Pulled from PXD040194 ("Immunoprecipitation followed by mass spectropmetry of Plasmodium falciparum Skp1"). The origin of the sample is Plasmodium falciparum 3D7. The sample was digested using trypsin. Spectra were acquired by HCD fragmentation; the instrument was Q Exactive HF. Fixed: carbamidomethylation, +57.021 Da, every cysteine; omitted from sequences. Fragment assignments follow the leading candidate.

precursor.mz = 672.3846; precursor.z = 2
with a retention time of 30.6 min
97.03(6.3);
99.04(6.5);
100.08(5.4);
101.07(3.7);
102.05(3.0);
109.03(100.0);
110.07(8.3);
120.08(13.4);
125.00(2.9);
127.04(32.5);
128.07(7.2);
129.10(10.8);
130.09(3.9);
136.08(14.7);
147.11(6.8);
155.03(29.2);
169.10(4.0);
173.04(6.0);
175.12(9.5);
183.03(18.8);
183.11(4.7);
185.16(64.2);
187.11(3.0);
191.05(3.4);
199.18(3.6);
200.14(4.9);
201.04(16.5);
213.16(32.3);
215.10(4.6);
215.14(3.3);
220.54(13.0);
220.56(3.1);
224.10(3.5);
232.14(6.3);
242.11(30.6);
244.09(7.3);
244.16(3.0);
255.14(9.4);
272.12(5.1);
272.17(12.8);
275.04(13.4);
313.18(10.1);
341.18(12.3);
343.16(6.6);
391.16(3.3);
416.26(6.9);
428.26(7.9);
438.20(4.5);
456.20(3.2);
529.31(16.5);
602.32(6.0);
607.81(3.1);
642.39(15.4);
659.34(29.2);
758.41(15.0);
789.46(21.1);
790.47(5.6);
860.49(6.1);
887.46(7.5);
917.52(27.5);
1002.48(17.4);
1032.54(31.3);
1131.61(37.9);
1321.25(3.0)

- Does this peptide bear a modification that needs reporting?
  No modifications to list.

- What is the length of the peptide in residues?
  Peptide length = 13 residues.

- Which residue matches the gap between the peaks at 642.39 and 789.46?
  Difference 147.07, in line with phenylalanine (F) (residue mass 147.07).

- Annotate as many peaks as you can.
  175.12 is y1 +R | 272.17 is y2 +P | 428.26 is y4 +GV | 529.31 is y5 +T | 642.39 is y6 +I | 789.46 is y7 +F | 860.49 is y8 +A | 917.52 is y9 +G | 1032.54 is y10 +D | 1131.61 is y11 +V | 213.16 is b2 +VI | 255.14 is y2-NH3 | 313.18 is y6-NH3 2+ | 185.16 is a2 | 244.09 is DGA internal | 272.12 is VDG internal | 343.16 is VDGA internal | 391.16 is DGAF internal | 120.08 is immonium F

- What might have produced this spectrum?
  1) VIVDGAFITGVPR (high)

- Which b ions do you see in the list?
  b2.

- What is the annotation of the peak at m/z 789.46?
  m/z 789.46 represents y7, namely the last 7 residues (FITGVPR), charge 1+.

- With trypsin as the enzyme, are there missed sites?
  None.